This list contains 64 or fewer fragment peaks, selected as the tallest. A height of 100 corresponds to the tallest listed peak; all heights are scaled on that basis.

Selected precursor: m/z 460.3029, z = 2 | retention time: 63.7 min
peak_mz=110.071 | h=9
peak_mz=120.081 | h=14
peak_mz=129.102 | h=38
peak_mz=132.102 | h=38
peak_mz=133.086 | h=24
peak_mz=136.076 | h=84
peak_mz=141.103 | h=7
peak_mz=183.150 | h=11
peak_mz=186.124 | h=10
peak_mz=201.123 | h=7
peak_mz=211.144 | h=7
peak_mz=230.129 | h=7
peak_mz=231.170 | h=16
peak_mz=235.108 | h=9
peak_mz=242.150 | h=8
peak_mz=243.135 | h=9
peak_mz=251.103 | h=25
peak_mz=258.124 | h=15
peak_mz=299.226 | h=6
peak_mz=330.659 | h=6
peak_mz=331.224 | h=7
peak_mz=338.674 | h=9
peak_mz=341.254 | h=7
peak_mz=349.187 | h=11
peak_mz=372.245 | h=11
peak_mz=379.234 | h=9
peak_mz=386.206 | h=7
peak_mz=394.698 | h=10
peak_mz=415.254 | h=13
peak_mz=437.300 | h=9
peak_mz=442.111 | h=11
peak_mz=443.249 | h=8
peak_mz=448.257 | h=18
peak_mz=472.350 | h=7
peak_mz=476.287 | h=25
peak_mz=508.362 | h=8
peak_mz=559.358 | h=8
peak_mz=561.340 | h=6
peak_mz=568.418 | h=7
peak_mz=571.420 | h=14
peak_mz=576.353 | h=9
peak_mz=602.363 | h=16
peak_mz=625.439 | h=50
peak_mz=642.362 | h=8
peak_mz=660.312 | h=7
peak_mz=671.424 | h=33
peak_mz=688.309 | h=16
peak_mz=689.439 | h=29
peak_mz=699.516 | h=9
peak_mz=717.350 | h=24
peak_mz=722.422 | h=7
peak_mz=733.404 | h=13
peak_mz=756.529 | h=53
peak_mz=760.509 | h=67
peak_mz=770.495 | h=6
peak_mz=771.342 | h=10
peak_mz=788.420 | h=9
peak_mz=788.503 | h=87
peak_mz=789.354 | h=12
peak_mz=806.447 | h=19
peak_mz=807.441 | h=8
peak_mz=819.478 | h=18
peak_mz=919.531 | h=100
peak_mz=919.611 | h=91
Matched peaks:
788.50 → b7
136.08 → imm. Y
760.51 → a7
756.53 → y7
132.10 → y1
671.42 → b6-H2O
689.44 → b6
448.26 → b4
231.17 → y2
571.42 → y5
349.19 → b3
576.35 → b5
699.52 → y6
472.35 → y4
341.25 → int(VKL)
770.50 → b7-H2O
Shortlist:
* YGKVKLVL (prob. 99%)
Modified residues: none | Chemical formula: C45H78N10O10 | Theoretical neutral mass: 918.5902 Da | Error: +1.1 ppm | Organism: Homo sapiens | Observed mass: 918.591 Da | Order taken from the database: none

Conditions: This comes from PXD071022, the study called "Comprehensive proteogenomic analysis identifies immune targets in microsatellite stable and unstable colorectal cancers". The sample is from Homo sapiens. Recorded for this sample: material: primary tumor tissue (colon); clinical group: colorectal adenocarcinoma; extract: HLA class I peptides (W6/32 immunoprecipitation). No enzymatic digestion preceded the measurement of these peptides. The mass spectrometer used for acquisition was Orbitrap Ascend.